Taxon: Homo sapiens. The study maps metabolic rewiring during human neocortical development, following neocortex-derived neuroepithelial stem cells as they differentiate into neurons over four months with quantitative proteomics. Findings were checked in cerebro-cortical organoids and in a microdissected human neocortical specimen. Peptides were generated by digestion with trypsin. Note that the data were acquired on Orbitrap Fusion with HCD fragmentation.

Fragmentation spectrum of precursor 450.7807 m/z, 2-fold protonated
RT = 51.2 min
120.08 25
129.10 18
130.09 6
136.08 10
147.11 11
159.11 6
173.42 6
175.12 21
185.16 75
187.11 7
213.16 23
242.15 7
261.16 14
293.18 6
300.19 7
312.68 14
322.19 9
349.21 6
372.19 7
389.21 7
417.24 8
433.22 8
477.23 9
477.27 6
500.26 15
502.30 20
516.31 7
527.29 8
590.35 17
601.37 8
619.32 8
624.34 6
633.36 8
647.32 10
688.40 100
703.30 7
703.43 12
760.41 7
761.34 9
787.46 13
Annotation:
129.10	y_1-H2O
130.09	y_1-NH3
147.11	y_1
159.11	int. VS-CO
185.16	a_2
187.11	int. VS
213.16	b_2
242.15	int. LQ
261.16	y_2
300.19	b_3
372.19	y_3-NH3
389.21	y_3
502.30	y_4
601.37	y_5
688.40	y_6
787.46	y_7
What it could be:
1. LVSVLQNK, near certain
Theoretical neutral mass: 899.5440 Da | Precursor error: +3.1 ppm | Explained intensity: 58% | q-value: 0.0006 | Protein's organism: Homo sapiens | Precursor neutral mass: 899.547 Da | Order taken from the database: none